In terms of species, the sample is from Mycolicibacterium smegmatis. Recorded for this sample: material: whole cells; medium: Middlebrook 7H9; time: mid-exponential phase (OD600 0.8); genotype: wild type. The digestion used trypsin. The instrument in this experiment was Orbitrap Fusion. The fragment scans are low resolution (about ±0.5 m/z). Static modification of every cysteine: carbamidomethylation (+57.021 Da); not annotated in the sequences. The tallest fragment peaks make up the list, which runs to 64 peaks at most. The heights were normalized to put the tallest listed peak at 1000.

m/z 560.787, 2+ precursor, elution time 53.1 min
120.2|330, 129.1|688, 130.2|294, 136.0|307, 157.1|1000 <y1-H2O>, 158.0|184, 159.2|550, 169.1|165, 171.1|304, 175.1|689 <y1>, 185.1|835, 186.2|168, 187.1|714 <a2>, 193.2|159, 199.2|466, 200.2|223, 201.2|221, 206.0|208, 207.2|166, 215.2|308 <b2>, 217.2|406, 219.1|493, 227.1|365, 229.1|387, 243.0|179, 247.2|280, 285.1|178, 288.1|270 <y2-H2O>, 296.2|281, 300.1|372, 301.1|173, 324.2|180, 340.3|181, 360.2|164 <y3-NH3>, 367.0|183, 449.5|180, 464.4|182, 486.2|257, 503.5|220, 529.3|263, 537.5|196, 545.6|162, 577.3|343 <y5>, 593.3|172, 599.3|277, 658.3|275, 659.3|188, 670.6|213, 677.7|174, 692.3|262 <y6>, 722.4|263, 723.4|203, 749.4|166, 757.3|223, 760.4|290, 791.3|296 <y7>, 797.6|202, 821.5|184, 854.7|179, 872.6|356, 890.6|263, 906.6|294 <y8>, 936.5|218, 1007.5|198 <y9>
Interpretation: LTDVDLSAMR (confidence 99%)
PTMs: none
Chemical formula: C46H81N13O17S
Monoisotopic mass: 1119.5594 Da
Matched intensity: 24%
Bond coverage: 6 of 9
Protein's organism: Mycolicibacterium smegmatis
Observed mass: 1119.559 Da
Residues whose order the peaks leave open: L6-M9